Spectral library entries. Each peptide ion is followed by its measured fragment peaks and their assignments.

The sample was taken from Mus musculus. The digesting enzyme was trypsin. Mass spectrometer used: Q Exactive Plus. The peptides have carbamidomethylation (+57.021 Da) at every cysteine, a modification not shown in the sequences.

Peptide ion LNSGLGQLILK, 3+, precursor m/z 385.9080
84.045 20 imm(Q-NH3)
84.081 13 imm(K-NH3)
86.097 100 imm(L/I)
89.060 2
95.049 2
95.086 2
97.065 15
99.044 5
101.060 6
101.071 5 imm(Q)
102.055 4
103.039 2
107.086 2
109.065 9
110.071 12
111.044 5
111.080 4
113.060 5
115.075 7
120.081 19
121.101 2
123.042 2
123.080 15
125.060 2
127.075 4
129.066 2
129.102 21 y1-H2O
130.086 14 y1-NH3
133.085 4
137.058 2
137.096 5
139.075 8
147.112 20 y1
149.096 2
151.075 2
153.054 2
153.090 2
155.069 5
155.106 5
165.091 2
167.055 2
167.069 2
167.106 2
169.085 17
173.128 5
179.106 6
181.085 5
183.101 5
185.080 5
186.087 2
193.084 2
195.101 4
199.096 3
199.180 7
201.123 4
202.081 2
221.083 2
225.043 12
227.175 6
228.133 4 b2
239.094 9
242.185 2 y2-H2O
255.121 2
259.102 2 int NSG
260.197 14 y2
291.160 2
294.181 13
299.061 3
299.170 4 int LGQ
303.160 5
305.172 2
307.155 2
321.169 5
323.148 2
323.185 2
331.153 2
331.190 2
333.168 2
349.163 5
351.145 3
351.180 5
354.177 5 b4-H2O
355.160 4 b4-NH3
367.174 2
367.222 2
368.173 2
369.191 2
372.187 6 b4
373.279 7 y3
389.191 5
417.186 18
440.249 2
485.269 2 b5
486.362 7 y4
494.294 7
502.276 7
530.269 12
597.391 2 y5-NH3
654.413 2 y6-NH3
671.433 2
Probability: 99%

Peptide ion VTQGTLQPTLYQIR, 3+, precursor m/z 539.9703
120.081 20
128.107 12
129.066 23
129.102 63
130.086 7
136.076 36 imm(Y)
141.065 5
143.118 14
147.113 17
155.117 4
157.097 5
157.133 30
158.092 7 y1-NH3
169.133 32
171.112 22
173.128 21 a2
175.119 41 y1
181.096 13
183.112 7 b2-H2O
185.128 6
186.087 26
186.124 5
187.143 7
197.128 25
199.107 12
201.123 31 b2
204.134 7
228.134 6
230.113 4
237.135 5
240.134 5
242.149 14
245.128 5
251.102 15
254.150 14
257.161 36
269.123 6 int TQG-H2O
271.175 7 y2-NH3
272.171 45
279.097 4
285.155 6
287.134 5 int TQG
292.128 5
299.171 4
300.134 6
311.171 5 b3-H2O
312.177 7
317.217 5
328.197 5
337.185 4
400.221 5 int QGTL
405.213 6 int LYQ
416.260 15 y3
422.238 5
445.754 6 y7++
446.263 5
469.239 11 b5-H2O
474.266 4
483.257 7
487.245 4 b5
500.781 4 y8-H2O++
509.248 7
511.244 4
522.283 6
530.773 5
564.301 5
579.325 59 y4
580.316 16
581.298 4
582.311 7
583.323 6
585.297 5
600.337 4 b6
608.309 5
609.323 4
610.322 6
652.352 6
653.354 6
656.331 6
662.348 6
665.325 4
666.359 5
679.351 5
680.354 24
688.360 5
692.408 55 y5
717.832 6
766.444 4
793.447 49 y6
795.400 4
849.466 4
866.438 5
872.500 37 y7-H2O
873.492 13 y7-NH3
883.466 6
890.508 100 y7
892.485 14
908.472 17 b9-H2O
965.510 5
979.510 13
Probability: 99%

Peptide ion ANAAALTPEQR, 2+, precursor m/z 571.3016
84.045 9 imm(E-H2O)
84.081 15
86.097 20 imm(L/I)
87.056 1 imm(N)
88.040 1
98.060 5
101.071 11 imm(Q)
102.055 5 imm(E)
110.071 7
112.087 7 imm(R-NH3)
115.086 1
116.071 2
120.081 6
129.066 3
129.102 21
130.086 6
136.075 8
141.065 1
141.102 5
143.081 1
145.097 20
147.112 15
157.108 3 y1-H2O
158.092 4 a2
169.060 3 b2-NH3
169.097 12
173.092 6
175.119 100 y1
183.149 1
185.092 1
186.087 11 b2
187.071 1
187.144 3
190.053 6
212.102 2
214.117 1 int AAA
215.138 1
226.119 1
226.154 5
229.116 2
230.113 5
234.144 3
240.097 3 b3-NH3
240.135 3
241.081 2
244.092 2
244.165 44
244.190 1
257.124 10 b3
258.145 3
262.153 5
273.118 6
282.179 6
283.140 4
290.145 7
299.144 4
303.176 3 y2
311.136 3 b4-NH3
313.188 1
326.171 3
328.159 2 b4
331.196 12
343.233 6
344.155 3
369.140 3
397.208 7
403.229 1
414.235 5
415.220 1
440.252 5
464.761 3
483.256 7
500.281 3
511.285 7
514.767 3
529.273 7 y4
536.281 2
537.266 3
539.307 5
547.280 3
553.308 17
554.293 27
561.750 2
562.780 1 parent-NH3++
627.819 5
630.320 7 y5
711.850 1
727.861 1
743.404 8 y6
760.362 2
769.365 6
804.881 1
805.381 3
814.442 12 y7
850.433 2
885.474 5 y8
926.482 1
950.391 1
951.402 1
956.507 1 y9
Probability: 99%

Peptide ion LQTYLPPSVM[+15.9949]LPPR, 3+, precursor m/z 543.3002
120.081 100
121.394 8
123.080 11
129.102 31
130.064 12
131.117 14
136.076 58 imm(Y)
141.101 8
147.112 35
157.097 9
159.091 8
166.086 28
169.085 10
169.133 10
173.128 17
175.118 40 y1
183.148 10
185.092 10
198.149 11
199.180 71
201.123 9
204.134 36
215.138 13
219.149 17
227.175 12
228.134 31
237.123 33
242.149 41 b2
265.117 39
272.170 14 y2
309.135 7
319.160 40
321.158 14
330.962 7
352.198 16 y3-NH3
369.223 69 y3
378.204 9 int TYL
467.232 9
473.278 43 y9-CH4SO++
482.307 65 y4
490.236 15
491.263 13
496.269 14 y9-H2O++
500.198 16
505.277 68 y9++
506.269 17
565.347 44 y5-CH4SO
601.332 14 b5-H2O
604.349 11
619.345 10 b5
629.344 17 y5
654.457 9
680.345 11
728.413 12 y6
729.323 13
751.444 12 y7-CH4SO
840.356 14
848.502 29 y8-CH4SO
858.362 58
912.501 34 y8
945.538 12
971.460 31
1009.547 12 y9
Probability: 99%